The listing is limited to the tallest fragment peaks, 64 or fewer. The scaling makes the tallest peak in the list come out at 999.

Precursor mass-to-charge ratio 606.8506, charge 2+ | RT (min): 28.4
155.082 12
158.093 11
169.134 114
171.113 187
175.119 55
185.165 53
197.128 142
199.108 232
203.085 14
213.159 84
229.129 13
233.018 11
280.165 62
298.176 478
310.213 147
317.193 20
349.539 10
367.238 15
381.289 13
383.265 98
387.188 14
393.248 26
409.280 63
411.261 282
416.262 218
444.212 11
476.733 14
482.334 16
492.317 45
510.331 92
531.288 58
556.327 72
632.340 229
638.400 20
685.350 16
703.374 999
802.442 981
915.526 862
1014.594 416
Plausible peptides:
#1 TPVLVATDVAAR [confident]
Mods: none; Elemental formula: C53H93N15O17; Precursor mass error: -0.6 ppm; Intensity explained: 98%; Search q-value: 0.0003
Peak annotations: 175.119 [y1+]; 317.193 [y3+]; 416.262 [y4+]; 531.288 [y5+]; 632.340 [y6+]; 703.374 [y7+]; 802.442 [y8+]; 915.526 [y9+]; 1014.594 [y10+]; 556.327 [y11++]; 199.108 [b2+]; 298.176 [b3+]; 411.261 [b4+]; 510.331 [b5+]; 158.093 [y1-NH3+]; 229.129 [y2-NH3+]; 280.165 [b3-H2O+]; 393.248 [b4-H2O+]; 492.317 [b5-H2O+]; 171.113 [a2+]; 383.265 [a4+]; 482.334 [a5+]; 169.134 [int. PV-CO]; 185.165 [int. VL-CO]; 197.128 [int. PV]; 213.159 [int. VL]; 310.213 [int. PVL]; 387.188 [int. VATD]; 409.280 [int. PVLV]

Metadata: Sample origin: Arabidopsis thaliana. Proteins were subjected to digestion with trypsin.